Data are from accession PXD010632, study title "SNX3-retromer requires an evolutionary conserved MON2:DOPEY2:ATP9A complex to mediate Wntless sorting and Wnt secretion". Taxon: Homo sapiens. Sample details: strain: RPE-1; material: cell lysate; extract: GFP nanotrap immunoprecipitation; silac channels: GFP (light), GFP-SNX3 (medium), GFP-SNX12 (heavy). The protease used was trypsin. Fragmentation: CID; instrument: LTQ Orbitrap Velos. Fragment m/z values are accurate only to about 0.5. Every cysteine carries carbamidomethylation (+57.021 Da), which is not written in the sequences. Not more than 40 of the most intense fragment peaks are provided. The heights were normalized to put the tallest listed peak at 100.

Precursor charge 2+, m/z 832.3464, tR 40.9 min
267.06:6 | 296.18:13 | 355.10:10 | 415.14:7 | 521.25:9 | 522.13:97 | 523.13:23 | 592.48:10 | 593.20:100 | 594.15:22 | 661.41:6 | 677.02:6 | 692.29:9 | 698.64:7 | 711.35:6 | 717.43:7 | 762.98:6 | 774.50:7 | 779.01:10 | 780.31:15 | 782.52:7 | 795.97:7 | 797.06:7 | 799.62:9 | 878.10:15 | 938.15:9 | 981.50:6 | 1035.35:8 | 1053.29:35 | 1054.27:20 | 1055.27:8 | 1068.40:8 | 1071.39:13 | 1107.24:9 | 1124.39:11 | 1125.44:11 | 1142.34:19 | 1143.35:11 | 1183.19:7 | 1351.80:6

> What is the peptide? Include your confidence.
- EYTSDDM(+15.99)NVAPEDR(+6.02) (99%)

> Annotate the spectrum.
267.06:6 [unassigned] | 296.18:13 [y2] | 355.10:10 [unassigned] | 415.14:7 [unassigned] | 521.25:9 [unassigned] | 522.13:97 [y4] | 523.13:23 [y4 isotope] | 592.48:10 [y10++] | 593.20:100 [y5] | 594.15:22 [y5 isotope] | 661.41:6 [unassigned] | 677.02:6 [unassigned] | 692.29:9 [y6] | 698.64:7 [unassigned] | 711.35:6 [b6] | 717.43:7 [unassigned] | 762.98:6 [unassigned] | 774.50:7 [unassigned] | 779.01:10 [unassigned] | 780.31:15 [unassigned] | 782.52:7 [unassigned] | 795.97:7 [unassigned] | 797.06:7 [unassigned] | 799.62:9 [unassigned] | 878.10:15 [unassigned] | 938.15:9 [unassigned] | 981.50:6 [unassigned] | 1035.35:8 [unassigned] | 1053.29:35 [b9-H2O] | 1054.27:20 [unassigned] | 1055.27:8 [unassigned] | 1068.40:8 [y9] | 1071.39:13 [b9] | 1107.24:9 [unassigned] | 1124.39:11 [b10-H2O] | 1125.44:11 [unassigned] | 1142.34:19 [b10] | 1143.35:11 [b10 isotope] | 1183.19:7 [unassigned] | 1351.80:6 [unassigned]

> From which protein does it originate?
Brefeldin A-inhibited guanine nucleotide-exchange protein 1 (ARFGEF1, Q9Y6D6), residues 1363 to 1376.

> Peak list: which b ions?
b6, b9 and b10.

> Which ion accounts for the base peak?
That peak, m/z 593.20, is y5: the last 5 residues (APEDR), charge 1+.